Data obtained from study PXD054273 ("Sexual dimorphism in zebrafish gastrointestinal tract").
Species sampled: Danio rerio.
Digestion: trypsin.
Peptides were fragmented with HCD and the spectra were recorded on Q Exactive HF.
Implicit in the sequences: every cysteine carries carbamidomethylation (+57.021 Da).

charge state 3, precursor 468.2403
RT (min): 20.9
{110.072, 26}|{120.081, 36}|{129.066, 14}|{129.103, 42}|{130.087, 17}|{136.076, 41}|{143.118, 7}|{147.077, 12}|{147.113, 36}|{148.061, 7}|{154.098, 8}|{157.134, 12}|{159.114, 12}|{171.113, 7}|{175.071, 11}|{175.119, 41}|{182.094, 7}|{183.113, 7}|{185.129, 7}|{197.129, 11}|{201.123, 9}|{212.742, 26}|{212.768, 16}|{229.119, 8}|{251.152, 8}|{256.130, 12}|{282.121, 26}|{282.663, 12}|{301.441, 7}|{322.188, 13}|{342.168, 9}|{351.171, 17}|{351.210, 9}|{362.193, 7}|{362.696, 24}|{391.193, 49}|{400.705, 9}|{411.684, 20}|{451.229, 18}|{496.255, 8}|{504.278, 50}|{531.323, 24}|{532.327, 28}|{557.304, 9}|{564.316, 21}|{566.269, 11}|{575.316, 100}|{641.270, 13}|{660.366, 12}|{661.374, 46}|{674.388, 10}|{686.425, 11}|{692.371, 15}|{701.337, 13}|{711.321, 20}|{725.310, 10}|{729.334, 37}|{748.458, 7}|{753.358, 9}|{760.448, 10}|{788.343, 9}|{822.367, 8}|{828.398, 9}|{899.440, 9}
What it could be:
1) LNHGGSYVALTDR | firm
Mods: none; Molecular formula: C60H95N19O20; Explained intensity: 37%; Bond coverage: 6 of 12; Protein's organism: Danio rerio; Precursor neutral mass: 1401.699 Da; Residues the ladder does not order: L1-S6, T11-D12
Fragment matches:
| m/z | ion |
|---|---|
| 175.119 | y1 |
| 391.193 | y3 |
| 504.278 | y4 |
| 575.316 | y5 |
| 674.388 | y6 |
| 566.269 | b6 |
| 729.334 | b7 |
| 828.398 | b8 |
| 899.440 | b9 |
| 557.304 | y5-H2O |
| 711.321 | b7-H2O |
| 701.337 | a7 |
| 110.072 | H immonium |
| 136.076 | Y immonium |